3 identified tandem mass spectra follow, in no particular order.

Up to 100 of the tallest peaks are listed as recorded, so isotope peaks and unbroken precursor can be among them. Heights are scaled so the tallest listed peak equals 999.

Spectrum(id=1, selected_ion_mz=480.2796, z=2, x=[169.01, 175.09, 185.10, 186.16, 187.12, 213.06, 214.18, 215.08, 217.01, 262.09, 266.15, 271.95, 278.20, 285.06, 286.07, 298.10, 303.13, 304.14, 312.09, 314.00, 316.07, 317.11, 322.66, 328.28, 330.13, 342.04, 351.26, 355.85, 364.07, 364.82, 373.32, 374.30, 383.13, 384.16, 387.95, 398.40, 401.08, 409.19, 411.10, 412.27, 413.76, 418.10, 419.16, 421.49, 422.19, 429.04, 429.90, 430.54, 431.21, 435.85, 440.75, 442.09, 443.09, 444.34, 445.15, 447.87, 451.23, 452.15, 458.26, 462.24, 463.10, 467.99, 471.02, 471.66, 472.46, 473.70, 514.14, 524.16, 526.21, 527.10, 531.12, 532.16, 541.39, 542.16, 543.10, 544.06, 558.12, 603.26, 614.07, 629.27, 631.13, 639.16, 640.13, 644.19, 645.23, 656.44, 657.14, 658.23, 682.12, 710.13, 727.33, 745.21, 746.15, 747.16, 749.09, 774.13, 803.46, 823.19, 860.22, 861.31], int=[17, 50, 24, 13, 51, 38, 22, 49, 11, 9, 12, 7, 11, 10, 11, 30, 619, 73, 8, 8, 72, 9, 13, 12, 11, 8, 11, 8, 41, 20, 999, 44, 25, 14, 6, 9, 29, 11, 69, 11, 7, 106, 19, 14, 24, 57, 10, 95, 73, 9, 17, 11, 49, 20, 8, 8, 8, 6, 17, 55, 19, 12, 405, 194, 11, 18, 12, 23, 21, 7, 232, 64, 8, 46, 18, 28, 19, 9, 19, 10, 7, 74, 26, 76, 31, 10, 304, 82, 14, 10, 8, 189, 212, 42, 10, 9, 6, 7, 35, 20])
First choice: VDTLIDKR
Confidence: 0.99
Fragment ions: y1 175.09 | y2 303.13 | y3 418.10 | y4 531.12 | y5 644.19 | y6 745.21 | y6^2 373.32 | y7 860.22 | y7^2 430.54 | b2 215.08 | b3 316.07 | b4 429.04 | b5 542.16 | b6 657.14 | b3-H2O 298.10 | b4-H2O 411.10 | b5-H2O 524.16 | b6-H2O 639.16 | precursor-H2O^2 471.02 | b4-H2O+i 412.27 | y3+i 419.16 | b4+i 429.90 | y4+i 532.16 | b5+i 543.10 | b6-H2O+i 640.13 | y5+i 645.23 | b6+i 658.23 | y7+i 861.31

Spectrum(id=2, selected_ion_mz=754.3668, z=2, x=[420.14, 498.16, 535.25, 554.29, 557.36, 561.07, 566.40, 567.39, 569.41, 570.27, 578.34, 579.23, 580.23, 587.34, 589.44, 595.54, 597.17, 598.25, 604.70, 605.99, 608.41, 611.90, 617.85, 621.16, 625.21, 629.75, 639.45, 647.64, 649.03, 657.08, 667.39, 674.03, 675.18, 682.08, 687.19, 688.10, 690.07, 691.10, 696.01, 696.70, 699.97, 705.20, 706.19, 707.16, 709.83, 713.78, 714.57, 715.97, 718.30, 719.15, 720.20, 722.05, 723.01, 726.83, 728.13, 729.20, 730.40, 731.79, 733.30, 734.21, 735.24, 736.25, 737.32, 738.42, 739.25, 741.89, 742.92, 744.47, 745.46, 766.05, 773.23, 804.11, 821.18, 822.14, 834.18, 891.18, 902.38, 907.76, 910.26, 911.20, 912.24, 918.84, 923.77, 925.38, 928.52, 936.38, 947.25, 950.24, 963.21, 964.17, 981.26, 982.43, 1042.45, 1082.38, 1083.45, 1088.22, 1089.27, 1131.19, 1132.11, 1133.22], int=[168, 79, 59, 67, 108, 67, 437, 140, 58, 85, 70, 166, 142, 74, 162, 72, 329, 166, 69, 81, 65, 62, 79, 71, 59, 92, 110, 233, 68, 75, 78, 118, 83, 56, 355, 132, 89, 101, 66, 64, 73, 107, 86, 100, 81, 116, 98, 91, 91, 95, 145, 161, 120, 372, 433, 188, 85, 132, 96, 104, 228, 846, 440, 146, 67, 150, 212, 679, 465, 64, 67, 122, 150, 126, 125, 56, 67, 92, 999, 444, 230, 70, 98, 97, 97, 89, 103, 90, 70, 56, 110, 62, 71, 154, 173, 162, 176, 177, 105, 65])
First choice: VDM[Oxidation]AQIM[Oxidation]PAVSWK
Confidence: 0.90
Fragment ions: y3 420.14 | y6 687.19 | y7 834.18 | y8 947.25 | b5 561.07 | b6 674.03 | b7 821.18 | b10 1088.22 | b6-NH3 657.08 | b7-NH3 804.11 | y6+i 688.10

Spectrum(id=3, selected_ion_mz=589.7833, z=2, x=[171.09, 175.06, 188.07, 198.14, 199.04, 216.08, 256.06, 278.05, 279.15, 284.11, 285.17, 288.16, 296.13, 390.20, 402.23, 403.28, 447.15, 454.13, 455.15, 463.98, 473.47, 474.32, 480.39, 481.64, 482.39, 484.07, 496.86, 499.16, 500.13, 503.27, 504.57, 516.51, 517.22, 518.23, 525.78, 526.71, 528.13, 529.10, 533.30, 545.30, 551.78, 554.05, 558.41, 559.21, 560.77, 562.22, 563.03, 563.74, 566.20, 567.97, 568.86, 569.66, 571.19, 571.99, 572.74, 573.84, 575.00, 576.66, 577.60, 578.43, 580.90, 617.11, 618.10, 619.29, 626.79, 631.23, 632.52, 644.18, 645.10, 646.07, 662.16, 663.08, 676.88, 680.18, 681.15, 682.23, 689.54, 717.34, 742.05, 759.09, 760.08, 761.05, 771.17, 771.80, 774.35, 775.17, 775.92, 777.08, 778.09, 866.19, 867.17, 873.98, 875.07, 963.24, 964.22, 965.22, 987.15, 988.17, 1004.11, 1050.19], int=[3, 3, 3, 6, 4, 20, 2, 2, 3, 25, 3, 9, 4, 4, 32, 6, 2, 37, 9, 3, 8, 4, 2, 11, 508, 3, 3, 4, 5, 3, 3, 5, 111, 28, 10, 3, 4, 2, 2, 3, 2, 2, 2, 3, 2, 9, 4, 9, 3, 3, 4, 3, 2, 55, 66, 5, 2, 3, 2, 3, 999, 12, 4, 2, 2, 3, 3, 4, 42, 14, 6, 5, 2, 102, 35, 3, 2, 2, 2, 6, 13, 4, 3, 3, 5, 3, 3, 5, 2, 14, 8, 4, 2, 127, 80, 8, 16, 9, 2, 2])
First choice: QSPWYDNLR
Confidence: 0.99
Fragment ions: y3 402.23 | y4 517.22 | y5 680.18 | y7 963.24 | y7^2 482.39 | b2 216.08 | b5-NH3 645.10 | precursor-H2O^2 580.90 | y3+i 403.28 | y4+i 518.23 | b5-NH3+i 646.07 | y5+i 681.15 | y7+i 964.22

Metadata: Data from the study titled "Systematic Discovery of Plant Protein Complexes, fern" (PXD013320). The biological material was derived from Ceratopteris richardii. Frozen fronds powdered, extracted in Tris/NaCl/NP40 buffer, fractionated by SEC (BioSep SEC-s4000), SP3 bead digestion with trypsin, C18 desalting, Orbitrap Fusion data-dependent CID, 75 min gradient. Experimental condition: run type: fraction series; material: frond extract; extract: native extract, size exclusion chromatography. Cleavage enzyme: trypsin. Acquisition was done on Orbitrap Fusion. MS2 resolution: low (0.5 m/z tolerance).